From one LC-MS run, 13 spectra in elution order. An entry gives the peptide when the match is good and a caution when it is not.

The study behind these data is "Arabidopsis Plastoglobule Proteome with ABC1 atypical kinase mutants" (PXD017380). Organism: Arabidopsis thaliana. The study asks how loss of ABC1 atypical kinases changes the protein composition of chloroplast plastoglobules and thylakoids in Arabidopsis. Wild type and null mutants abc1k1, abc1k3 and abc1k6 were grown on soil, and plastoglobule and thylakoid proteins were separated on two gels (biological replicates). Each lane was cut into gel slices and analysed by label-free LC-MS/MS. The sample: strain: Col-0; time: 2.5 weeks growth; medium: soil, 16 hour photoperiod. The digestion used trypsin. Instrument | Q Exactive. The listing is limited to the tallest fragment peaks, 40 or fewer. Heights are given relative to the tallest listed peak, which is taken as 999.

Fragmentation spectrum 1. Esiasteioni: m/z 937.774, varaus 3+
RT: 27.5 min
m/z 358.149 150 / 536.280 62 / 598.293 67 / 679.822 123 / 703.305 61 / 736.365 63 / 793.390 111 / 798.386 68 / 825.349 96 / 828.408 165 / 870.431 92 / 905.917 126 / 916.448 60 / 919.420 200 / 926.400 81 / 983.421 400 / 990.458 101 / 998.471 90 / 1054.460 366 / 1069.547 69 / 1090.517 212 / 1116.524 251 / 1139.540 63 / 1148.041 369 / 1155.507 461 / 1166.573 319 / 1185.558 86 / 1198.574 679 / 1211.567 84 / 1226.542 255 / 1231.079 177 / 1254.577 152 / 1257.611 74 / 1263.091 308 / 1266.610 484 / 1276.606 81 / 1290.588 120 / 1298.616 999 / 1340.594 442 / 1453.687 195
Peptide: SQAETGEIK(+57.02)GHYLNATAGTC(+57.02)EEM(+15.99)IK, 30%; else SQAETGEIK(+57.02)GHYLNATAGTC(+57.02)EEM(+15.99)LK, 30%; else SQAETGEIKGH(+57.02)YLNATAGTC(+57.02)EEM(+15.99)IK, 15%; else none of these, 25%
Peak annotations (first sequence): y4 at 536.280; b11^2 at 598.293; b12^2 at 679.822; b13^2 at 736.365; b14^2 at 793.390; y6 at 825.349; b16-18^2 at 870.431; y16^2 at 905.917; y8-64 at 919.420; y7 at 926.400; y8 at 983.421; y9-64 at 990.458; y17^2 at 998.471; y9 at 1054.460; y20-17^2 at 1139.540; y20^2 at 1148.041; y10 at 1155.507; y21-64^2 at 1166.573; y21^2 at 1198.574; y11 at 1226.542; y22-17^2 at 1254.577; y22^2 at 1263.091; y23-64^2 at 1266.610; y23^2 at 1298.616; y12 at 1340.594; y13 at 1453.687

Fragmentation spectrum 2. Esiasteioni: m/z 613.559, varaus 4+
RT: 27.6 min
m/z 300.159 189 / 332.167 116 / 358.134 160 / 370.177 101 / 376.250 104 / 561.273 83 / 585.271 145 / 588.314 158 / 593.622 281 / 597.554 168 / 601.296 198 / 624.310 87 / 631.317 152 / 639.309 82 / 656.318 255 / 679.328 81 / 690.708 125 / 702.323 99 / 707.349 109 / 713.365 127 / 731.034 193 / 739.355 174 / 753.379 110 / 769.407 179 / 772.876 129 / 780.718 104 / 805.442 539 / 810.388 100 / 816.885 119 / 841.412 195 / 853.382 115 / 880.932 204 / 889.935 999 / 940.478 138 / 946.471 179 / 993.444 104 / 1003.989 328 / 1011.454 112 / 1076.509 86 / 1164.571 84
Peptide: IM(+15.99)ALDLPHGGH(+15.99)LSHGYQTDTKK, 30%; else IM(+15.99)ALDLPHGGHLSH(+15.99)GYQTDTKK, 5%; else none of these, 65%
Peak annotations (first sequence): b3 at 332.167; y3 at 376.250; y15^3 at 561.273; y16^3 at 593.622; parent-64^4 at 597.554; y17^3 at 631.317; y19^3 at 707.349; y20^3 at 731.034; y14^2 at 772.876; y15^2 at 841.412; y16-18^2 at 880.932; y16^2 at 889.935; y8 at 940.478; y17^2 at 946.471; y18^2 at 1003.989; y10 at 1164.571

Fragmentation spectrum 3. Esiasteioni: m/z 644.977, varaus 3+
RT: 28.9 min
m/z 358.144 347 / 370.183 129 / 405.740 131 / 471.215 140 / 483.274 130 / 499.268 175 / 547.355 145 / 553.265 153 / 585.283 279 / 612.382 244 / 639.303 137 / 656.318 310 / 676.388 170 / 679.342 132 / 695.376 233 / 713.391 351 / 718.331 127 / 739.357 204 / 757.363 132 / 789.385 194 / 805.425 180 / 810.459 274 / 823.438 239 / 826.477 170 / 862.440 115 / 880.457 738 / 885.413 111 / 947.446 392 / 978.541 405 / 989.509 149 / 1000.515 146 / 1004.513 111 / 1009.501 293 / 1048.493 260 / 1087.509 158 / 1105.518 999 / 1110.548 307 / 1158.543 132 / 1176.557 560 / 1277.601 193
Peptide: GHYLNATAGTC(+57.02)E(-18.01)EMIKR, 40%; else GHYLNATAGTC(+57.02)E(-18.01)EMLKR, 40%; else GHYLNATAGT(-18.01)C(+57.02)EEMIKR, 5%; else none of these, 15%
Peak annotations (first sequence): b7-18^2 at 370.183; y9^2 at 553.265; b5 at 585.283; y11^2 at 639.303; b6 at 656.318; y5 at 676.388; b7-18 at 739.357; b7 at 757.363; b9 at 885.413; y7 at 947.446; y8 at 1048.493; y9-18 at 1087.509; y9 at 1105.518; y10-18 at 1158.543; y10 at 1176.557; y11 at 1277.601

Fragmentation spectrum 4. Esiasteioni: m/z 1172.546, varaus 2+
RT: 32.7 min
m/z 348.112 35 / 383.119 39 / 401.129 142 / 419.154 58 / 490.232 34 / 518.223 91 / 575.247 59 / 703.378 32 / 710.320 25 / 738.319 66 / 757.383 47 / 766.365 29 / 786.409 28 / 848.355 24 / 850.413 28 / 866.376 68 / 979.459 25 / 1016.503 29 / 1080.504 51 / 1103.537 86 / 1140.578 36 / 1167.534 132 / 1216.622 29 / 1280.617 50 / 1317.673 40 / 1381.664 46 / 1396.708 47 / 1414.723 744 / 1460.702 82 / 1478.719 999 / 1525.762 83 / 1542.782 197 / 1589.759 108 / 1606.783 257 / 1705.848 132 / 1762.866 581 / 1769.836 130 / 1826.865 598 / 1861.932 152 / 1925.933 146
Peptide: M(+31.99)PSAVGYQPTLSTEM(+15.99)GTLQER, 85%; else none of these, 15%
Cleavages seen: 12 of 20; Protein match: ATP synthase subunit beta, chloroplastic (atpB, P19366); Position in protein: 292-312
Peak annotations: b4 at 419.154; a5 at 490.232; b5 at 518.223; b6 at 575.247; y6 at 703.378; a7 at 710.320; b7 at 738.319; y7-64 at 786.409; b8-18 at 848.355; y7 at 850.413; b8 at 866.376; y8 at 979.459; y9-64 at 1016.503; y9 at 1080.504; y10-64 at 1103.537; y10 at 1167.534; y11-64 at 1216.622; y11 at 1280.617; y12-64 at 1317.673; y12 at 1381.664; y13-64 at 1414.723; y13-18 at 1460.702; y13 at 1478.719; y14-64 at 1542.782; y14-17 at 1589.759; y14 at 1606.783; y15-64 at 1705.848; y16-64 at 1762.866; y15 at 1769.836; y16 at 1826.865; y17-64 at 1861.932; y17 at 1925.933

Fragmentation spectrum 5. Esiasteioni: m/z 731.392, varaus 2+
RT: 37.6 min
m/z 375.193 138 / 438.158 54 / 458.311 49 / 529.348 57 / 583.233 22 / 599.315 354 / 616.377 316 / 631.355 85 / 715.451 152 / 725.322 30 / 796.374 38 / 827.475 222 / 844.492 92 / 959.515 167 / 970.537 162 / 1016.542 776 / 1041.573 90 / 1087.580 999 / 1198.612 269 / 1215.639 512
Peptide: FVQAGS(+27.99)EVSALLGR, 90%
Cleavages seen: 9 of 13; Protein match: ATP synthase subunit beta, chloroplastic (atpB, P19366); Position in protein: 278-291
Peak annotations: y4 at 458.311; y5 at 529.348; y12-18^2 at 599.315; y6 at 616.377; y7 at 715.451; y8 at 844.492; y9 at 959.515; y10 at 1016.542; y11 at 1087.580; y12-17 at 1198.612; y12 at 1215.639

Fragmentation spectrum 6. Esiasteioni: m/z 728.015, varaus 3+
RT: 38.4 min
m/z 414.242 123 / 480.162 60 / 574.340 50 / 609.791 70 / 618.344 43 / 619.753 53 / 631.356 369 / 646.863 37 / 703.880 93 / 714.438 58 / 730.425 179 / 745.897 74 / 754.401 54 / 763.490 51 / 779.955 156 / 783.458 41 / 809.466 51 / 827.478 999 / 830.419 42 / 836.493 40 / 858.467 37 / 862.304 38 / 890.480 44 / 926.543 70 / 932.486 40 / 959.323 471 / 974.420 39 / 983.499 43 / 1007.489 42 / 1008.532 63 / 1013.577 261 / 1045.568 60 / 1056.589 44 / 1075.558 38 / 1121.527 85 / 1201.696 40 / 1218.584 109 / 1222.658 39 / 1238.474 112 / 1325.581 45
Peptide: GMDVVDM(+15.99)GNPLSVPVGGATLGR plus an aluminium ion in place of three protons (+23.958 Da), site not determined, 25%; else GM(+15.99)DVVDMGNPLSVPVGGATLGR with an aluminium ion in place of three protons (+23.958 Da); the site is not settled, 15%; else none of these, 60%
Peak annotations (first sequence): y9^2 at 414.242; y6 at 574.340; y7 at 631.356; y8 at 730.425; y9-18 at 809.466; y9 at 827.478; y10 at 926.543; b9 at 959.323; y11 at 1013.577; b12-18 at 1238.474

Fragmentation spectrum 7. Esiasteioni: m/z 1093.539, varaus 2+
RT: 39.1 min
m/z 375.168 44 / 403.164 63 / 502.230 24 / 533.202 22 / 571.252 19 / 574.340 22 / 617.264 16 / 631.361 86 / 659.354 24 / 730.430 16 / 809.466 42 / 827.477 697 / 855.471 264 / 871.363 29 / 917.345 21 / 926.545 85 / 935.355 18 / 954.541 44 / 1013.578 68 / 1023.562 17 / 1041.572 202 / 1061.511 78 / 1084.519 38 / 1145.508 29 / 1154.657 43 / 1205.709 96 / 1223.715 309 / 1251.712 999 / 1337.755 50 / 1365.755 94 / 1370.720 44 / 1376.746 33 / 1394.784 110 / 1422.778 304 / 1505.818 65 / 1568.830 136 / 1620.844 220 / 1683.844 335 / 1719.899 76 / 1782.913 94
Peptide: GMDVVDM(+15.99)GNPLS(+27.99)VPVGGATLGR, 85%; else none of these, 15%
Cleavages seen: 13 of 21; Protein match: ATP synthase subunit beta, chloroplastic (atpB, P19366); Position in protein: 88-109
Peak annotations: b4 at 403.164; b5 at 502.230; y6 at 574.340; b6 at 617.264; y7 at 631.361; y8 at 730.430; y9-18 at 809.466; y9 at 827.477; b9-64 at 871.363; b9-18 at 917.345; y10 at 926.545; b9 at 935.355; y11-18 at 1023.562; y11 at 1041.572; b11 at 1145.508; y12 at 1154.657; y13 at 1251.712; y14 at 1365.755; y15 at 1422.778; y16-64 at 1505.818; y17-64 at 1620.844

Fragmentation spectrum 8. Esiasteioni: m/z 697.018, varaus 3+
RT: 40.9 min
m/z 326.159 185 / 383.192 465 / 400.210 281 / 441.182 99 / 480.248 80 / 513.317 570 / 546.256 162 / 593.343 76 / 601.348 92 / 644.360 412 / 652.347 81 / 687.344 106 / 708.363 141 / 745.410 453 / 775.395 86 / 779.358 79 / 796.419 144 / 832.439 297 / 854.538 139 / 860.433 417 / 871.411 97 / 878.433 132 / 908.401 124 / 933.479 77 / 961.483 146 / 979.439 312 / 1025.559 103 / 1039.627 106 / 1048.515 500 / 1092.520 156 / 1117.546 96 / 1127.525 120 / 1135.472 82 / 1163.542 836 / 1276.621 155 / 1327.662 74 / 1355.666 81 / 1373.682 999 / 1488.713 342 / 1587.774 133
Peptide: GIYPAVDPLDSTS(+27.99)TMLQPR, 75%; else GIYPAVDPLDST(+27.99)STMLQPR, 10%; else none of these, 15%
Protein match: ATP synthase subunit beta, chloroplastic (atpB, P19366); Position in protein: 360-378
Peak annotations (first sequence): internal PAVD at 383.192; internal PAVDP at 480.248; y4 at 513.317; y5 at 644.360; y12^2 at 687.344; y6 at 745.410; y7 at 860.433; y16^2 at 878.433; y8 at 961.483; y9 at 1048.515; y10 at 1163.542; y11 at 1276.621; y12-18 at 1355.666; y12 at 1373.682; y13 at 1488.713; y14 at 1587.774

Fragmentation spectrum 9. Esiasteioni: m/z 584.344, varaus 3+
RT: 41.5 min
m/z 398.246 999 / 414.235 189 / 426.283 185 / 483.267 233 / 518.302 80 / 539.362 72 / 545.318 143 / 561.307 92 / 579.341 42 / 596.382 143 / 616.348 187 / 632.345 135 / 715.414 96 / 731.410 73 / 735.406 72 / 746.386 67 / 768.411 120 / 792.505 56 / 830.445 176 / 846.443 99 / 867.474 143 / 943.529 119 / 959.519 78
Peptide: IAQIIGPVLDVAFPP(+15.99)GK, 60%; else IAQIIGP(+15.99)VLDVAFPPGK, 10%; else none of these, 30%
Peak annotations (first sequence): y4 at 414.235; b5 at 539.362; y5 at 561.307; b6 at 596.382; y6 at 632.345; y7 at 731.410; b8 at 792.505; y8 at 846.443; y9 at 959.519

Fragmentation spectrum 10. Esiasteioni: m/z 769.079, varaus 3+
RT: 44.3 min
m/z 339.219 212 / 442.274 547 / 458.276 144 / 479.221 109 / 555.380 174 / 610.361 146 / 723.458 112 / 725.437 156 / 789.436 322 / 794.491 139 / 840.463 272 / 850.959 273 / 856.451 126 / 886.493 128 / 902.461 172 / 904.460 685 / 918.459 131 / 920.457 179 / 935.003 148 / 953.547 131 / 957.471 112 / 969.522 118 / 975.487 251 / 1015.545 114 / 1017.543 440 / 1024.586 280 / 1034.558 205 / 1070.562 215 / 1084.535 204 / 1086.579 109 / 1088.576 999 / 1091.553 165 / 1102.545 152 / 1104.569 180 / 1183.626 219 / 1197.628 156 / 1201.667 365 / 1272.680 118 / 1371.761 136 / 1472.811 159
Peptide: no reliable match

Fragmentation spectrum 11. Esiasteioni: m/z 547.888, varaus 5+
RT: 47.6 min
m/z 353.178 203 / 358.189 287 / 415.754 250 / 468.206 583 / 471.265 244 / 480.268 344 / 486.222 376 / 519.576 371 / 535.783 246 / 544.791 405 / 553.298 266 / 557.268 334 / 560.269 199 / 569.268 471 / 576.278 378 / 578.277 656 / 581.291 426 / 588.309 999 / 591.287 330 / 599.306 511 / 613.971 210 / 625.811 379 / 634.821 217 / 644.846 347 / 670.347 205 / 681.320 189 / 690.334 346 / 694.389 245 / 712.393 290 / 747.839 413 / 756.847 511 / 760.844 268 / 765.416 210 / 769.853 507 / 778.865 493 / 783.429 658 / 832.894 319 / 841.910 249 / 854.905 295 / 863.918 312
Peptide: ELQDIIAILGLDELSEEDRLTVAR plus an aluminium ion in place of three protons (+23.958 Da), site not determined, 90%
Protein match: ATP synthase subunit beta, chloroplastic (atpB, P19366); Position in protein: 400-423
Peak annotations: b3-18 at 353.178; y7^2 at 415.754; b4-18 at 468.206; y8-18^2 at 471.265; y8^2 at 480.268; b4 at 486.222; y13^3 at 519.576; y9-18^2 at 535.783; y9^2 at 544.791; y14^3 at 557.268; y15^3 at 576.278; b5-18 at 581.291; y10^2 at 588.309; b5 at 599.306; y16^3 at 613.971; y11^2 at 644.846; b6-18 at 694.389; b6 at 712.393; b7-18 at 765.416; y13-18^2 at 769.853; y13^2 at 778.865; b7 at 783.429; y15-18^2 at 854.905; y15^2 at 863.918

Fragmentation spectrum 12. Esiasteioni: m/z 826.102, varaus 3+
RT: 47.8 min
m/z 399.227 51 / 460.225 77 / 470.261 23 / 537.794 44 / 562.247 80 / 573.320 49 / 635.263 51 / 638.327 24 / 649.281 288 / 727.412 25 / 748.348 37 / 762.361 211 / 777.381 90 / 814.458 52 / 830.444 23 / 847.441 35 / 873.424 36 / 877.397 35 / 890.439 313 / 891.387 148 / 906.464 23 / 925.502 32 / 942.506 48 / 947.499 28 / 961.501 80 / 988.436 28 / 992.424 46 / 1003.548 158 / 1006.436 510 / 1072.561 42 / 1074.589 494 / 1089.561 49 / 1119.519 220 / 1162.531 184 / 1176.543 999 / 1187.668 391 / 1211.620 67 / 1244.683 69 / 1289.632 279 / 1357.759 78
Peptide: YKELQDIIAILGLDELSE(+14.02)EDR, 35%; else YKELQDIIAILGLDELSEE(+14.02)DR, 35%; else YKELQDIIAILGLDELSEED(+14.02)R, 15%; else none of these, 15%
Protein match: ATP synthase subunit beta, chloroplastic (atpB, P19366); Position in protein: 398-418
Peak annotations (first sequence): internal LGLD at 399.227; internal LQDI at 470.261; b9^2 at 537.794; y4 at 562.247; y5 at 649.281; b13-17^2 at 727.412; y6 at 762.361; b6 at 777.381; b8 at 1003.548; y8 at 1006.436; b9 at 1074.589; y9 at 1119.519; y10 at 1176.543; b10 at 1187.668; y11 at 1289.632

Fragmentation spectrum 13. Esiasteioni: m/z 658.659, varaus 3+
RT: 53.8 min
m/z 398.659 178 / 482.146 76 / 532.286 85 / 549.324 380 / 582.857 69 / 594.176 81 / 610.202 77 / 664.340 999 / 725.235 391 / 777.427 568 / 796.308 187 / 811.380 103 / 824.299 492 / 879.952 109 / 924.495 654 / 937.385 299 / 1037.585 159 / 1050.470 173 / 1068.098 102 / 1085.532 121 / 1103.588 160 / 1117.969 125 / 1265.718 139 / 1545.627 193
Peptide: DVNEQDVLLFIDNIFR with an aluminium ion in place of three protons (+23.958 Da) (unlocalised), 90%
Protein match: ATP synthase subunit beta, chloroplastic (atpB, P19366); Position in protein: 262-277
Peak annotations: b4 at 482.146; y4-17 at 532.286; y4 at 549.324; b5 at 610.202; y5 at 664.340; b6 at 725.235; y6 at 777.427; a7 at 796.308; b7 at 824.299; y7 at 924.495; b8 at 937.385; y8 at 1037.585; b9 at 1050.470